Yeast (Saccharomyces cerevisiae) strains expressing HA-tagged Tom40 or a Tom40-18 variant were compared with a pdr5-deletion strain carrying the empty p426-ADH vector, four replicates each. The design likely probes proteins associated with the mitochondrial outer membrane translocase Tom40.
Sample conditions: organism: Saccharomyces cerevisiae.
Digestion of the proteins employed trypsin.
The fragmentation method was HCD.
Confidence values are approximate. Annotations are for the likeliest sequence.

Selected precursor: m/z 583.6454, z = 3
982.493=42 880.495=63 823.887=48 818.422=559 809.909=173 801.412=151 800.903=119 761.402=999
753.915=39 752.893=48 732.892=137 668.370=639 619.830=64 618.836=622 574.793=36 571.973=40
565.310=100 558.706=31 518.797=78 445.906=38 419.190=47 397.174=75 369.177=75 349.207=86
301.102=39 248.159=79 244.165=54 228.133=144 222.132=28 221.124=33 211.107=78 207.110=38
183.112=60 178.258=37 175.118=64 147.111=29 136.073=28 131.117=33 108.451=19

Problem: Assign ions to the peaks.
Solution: [(175.12, "y1 +R"), (880.50, "y7"), (518.80, "y8^2+ +R"), (618.84, "y10^2+ +AE"), (668.37, "y11^2+ +V"), (732.89, "y12^2+ +E"), (761.40, "y13^2+ +G"), (818.42, "y14^2+ +N"), (228.13, "b2 +LN"), (752.89, "y13-NH3^2+"), (809.91, "y14-NH3^2+"), (211.11, "b2-NH3"), (397.17, "b4-NH3")]

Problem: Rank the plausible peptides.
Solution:
#1 LNGEVAERPQHLVMR [99%]